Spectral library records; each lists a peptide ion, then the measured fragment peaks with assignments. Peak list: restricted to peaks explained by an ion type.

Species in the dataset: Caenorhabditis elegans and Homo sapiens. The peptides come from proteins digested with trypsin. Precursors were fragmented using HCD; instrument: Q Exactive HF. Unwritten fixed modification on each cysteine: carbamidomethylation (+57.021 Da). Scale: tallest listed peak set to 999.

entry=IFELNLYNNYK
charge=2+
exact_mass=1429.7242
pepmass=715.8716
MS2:
120.081 | 679 = immonium F; 129.102 | 69 = y1-18; 130.087 | 60 = y1-17; 136.076 | 116 = immonium Y; 147.113 | 120 = y1;
200.140 | 61 = internal-LN-28; 215.139 | 69 = internal-EL-28; 228.134 | 131 = internal-LN; 229.094 | 55 = internal-NN; 233.165 | 999 = a2;
243.134 | 53 = internal-EL; 249.124 | 139 = internal-FE-28; 261.160 | 599 = b2; 277.118 | 229 = internal-FE; 278.113 | 97 = internal-YN;
310.177 | 93 = y2; 339.167 | 103 = internal-ELN-18; 341.217 | 53 = internal-LNL; 357.177 | 68 = internal-ELN; 390.202 | 318 = b3;
392.156 | 100 = internal-YNN; 407.191 | 60 = y3-17; 424.217 | 133 = y3; 521.235 | 104 = y4-17; 538.263 | 245 = y4;
684.297 | 52 = y5-17; 701.326 | 304 = y5; 814.406 | 144 = y6; 911.423 | 60 = y7-17; 928.453 | 232 = y7;
1024.503 | 41 = y8-17; 1041.537 | 181 = y8; 1153.552 | 53 = y9-17; 1170.577 | 187 = y9; 1317.646 | 48 = y10
Reliability: 0.99